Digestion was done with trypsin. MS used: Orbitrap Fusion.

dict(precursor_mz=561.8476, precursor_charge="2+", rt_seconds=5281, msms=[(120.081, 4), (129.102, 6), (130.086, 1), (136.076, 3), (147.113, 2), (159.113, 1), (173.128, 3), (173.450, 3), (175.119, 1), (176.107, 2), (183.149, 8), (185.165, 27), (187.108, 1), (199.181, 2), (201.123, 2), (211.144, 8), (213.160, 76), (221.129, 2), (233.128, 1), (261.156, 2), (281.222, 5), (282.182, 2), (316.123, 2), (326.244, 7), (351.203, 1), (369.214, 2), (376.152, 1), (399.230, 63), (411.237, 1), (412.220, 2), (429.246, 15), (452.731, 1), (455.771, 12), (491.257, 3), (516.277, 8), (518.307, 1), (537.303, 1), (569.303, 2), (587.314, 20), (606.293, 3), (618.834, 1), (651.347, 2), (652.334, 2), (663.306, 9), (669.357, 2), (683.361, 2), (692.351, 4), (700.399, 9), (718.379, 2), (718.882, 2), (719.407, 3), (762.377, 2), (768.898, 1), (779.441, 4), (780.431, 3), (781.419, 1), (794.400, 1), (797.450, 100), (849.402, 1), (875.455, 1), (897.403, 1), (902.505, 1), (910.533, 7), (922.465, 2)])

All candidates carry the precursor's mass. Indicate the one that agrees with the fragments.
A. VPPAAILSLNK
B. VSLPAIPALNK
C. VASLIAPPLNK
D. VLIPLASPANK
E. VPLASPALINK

Chosen: D (VLIPLASPANK). Tally of matched b and y ions: 2 for A, 3 for B, 2 for C, 12 for D and 2 for E.

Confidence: 0.99
Ion assignments: 797.450 = y8, 213.160 = b2, 399.230 = y8++, 185.165 = a2, 587.314 = y6, 429.246 = y4, 455.771 = y9++, 700.399 = y7, 183.149 = int IP-CO, 516.277 = y5, 211.144 = int IP, 910.533 = y9, 326.244 = b3, 129.102 = y1-H2O, 779.441 = y8-H2O, 780.431 = y8-NH3, 569.303 = y6-H2O, 147.113 = y1, 282.182 = int PLA, 369.214 = int PLAS, 261.156 = y2, 412.220 = y4-NH3, 411.237 = y4-H2O, 537.303 = int PLASPA, 130.086 = y1-NH3